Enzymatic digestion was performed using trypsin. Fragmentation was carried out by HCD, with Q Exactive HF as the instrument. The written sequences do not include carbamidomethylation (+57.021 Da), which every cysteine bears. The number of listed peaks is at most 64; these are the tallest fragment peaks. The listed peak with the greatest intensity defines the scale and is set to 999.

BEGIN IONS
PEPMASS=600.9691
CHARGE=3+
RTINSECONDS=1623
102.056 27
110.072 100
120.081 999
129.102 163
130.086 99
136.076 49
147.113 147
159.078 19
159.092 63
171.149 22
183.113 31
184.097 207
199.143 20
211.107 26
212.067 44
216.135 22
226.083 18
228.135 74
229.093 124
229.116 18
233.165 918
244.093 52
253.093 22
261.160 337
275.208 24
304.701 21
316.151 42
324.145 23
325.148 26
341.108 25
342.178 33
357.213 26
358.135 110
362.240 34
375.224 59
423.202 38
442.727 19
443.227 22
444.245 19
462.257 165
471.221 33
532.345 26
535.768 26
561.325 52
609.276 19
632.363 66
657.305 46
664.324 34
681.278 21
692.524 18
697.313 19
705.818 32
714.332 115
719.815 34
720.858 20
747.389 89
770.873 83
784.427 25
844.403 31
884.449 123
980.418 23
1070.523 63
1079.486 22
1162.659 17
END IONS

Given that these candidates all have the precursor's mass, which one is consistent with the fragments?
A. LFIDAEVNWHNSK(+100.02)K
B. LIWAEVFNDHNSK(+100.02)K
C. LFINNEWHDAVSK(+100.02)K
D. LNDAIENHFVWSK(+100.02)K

Option C. b and y ions matched to peaks: 7 for A, 4 for B, 15 for C and 6 for D.

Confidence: 99%
Labelled peaks: y1 +K (147.113), y2 +K(+100.02) (375.224), y3 +S (462.257), y4 +V (561.325), y5 +A (632.363), y6 +D (747.389), y7 +H (884.449), y7++ (442.727), y8 +W (1070.523), y8++ (535.768), y10++ +NE (657.305), y11++ +N (714.332), y12++ +I (770.873), y13++ +F (844.403), b2 +LF (261.160), y1-H2O (129.102), y1-NH3 (130.086), y2-H2O (357.213), y3-H2O (444.245), y11-NH3++ (705.818), a2 (233.165), int(NE-H2O) (226.083), int(IN) (228.135), int(NN) (229.093), int(NE) (244.093), int(HD) (253.093), int(SK(+100.02)) (316.151), int(WH) (324.145), int(INN) (342.178), int(NNE) (358.135), int(HDAV) (423.202), int(INNE) (471.221), imm(E) (102.056), imm(H) (110.072), imm(F) (120.081), imm(W) (159.092)